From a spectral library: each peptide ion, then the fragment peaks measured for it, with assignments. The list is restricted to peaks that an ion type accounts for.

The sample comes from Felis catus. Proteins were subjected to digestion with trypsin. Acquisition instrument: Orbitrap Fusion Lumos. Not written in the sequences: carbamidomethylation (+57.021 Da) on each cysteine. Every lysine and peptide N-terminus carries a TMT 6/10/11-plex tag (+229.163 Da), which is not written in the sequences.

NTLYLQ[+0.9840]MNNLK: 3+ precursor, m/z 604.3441
[104.053 10] <immonium M>
[136.076 31] <immonium Y>
[229.093 3] <internal-NN>
[230.171 21] <cleaved tag>
[243.134 5] <internal-LQ[+0.9840]>
[344.214 7] <b1>
[376.276 81] <y1>
[417.268 3] <a2>
[427.251 4] <b2-18>
[445.262 30] <b2>
[489.361 40] <y2>
[530.351 9] <a3>
[540.335 4] <b3-18>
[558.346 74] <b3>
[586.377 8] <y3-17>
[693.415 11] <a4>
[700.419 12] <y4-17>
[717.447 19] <y4>
[721.409 100] <b4>
[806.497 4] <a5>
[831.461 9] <y5-17>
[834.493 36] <b5>
[848.487 8] <y5>
[935.541 5] <a6>
[960.502 7] <y6-17>
[963.536 40] <b6>
[977.529 4] <y6>
[1094.572 4] <b7>
ID confidence: 98%